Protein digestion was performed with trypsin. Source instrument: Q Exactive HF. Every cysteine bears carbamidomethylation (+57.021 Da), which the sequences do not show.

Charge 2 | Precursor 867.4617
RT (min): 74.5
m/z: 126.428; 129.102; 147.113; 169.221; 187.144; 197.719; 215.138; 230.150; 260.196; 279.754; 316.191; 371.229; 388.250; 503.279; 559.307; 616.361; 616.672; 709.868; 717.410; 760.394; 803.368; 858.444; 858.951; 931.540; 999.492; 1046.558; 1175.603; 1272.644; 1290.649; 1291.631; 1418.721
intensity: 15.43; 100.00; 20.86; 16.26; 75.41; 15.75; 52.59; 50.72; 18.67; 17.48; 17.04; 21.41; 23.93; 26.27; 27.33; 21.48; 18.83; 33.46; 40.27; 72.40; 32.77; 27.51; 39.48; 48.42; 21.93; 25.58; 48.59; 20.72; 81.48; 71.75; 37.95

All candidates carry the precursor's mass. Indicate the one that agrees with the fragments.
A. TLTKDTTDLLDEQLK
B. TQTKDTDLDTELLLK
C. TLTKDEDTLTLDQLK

Choice C (TLTKDEDTLTLDQLK). How many b and y ions match? 11 for A, 2 for B and 17 for C.

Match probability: 0.99
Identified fragments:
- y1-H2O+, 129.102
- y1+, 147.113
- a2+, 187.144
- b2+, 215.138
- int TK, 230.150
- y2+, 260.196
- b3+, 316.191
- y3-NH3+, 371.229
- y3+, 388.250
- y4+, 503.279
- b5+, 559.307
- y5+, 616.361
- y12++, 709.868
- y6+, 717.410
- y13++, 760.394
- b7+, 803.368
- parent-H2O++, 858.444
- parent-NH3++, 858.951
- y8+, 931.540
- b9-H2O+, 999.492
- y9+, 1046.558
- y10+, 1175.603
- y11-H2O+, 1272.644
- y11+, 1290.649
- y12+, 1418.721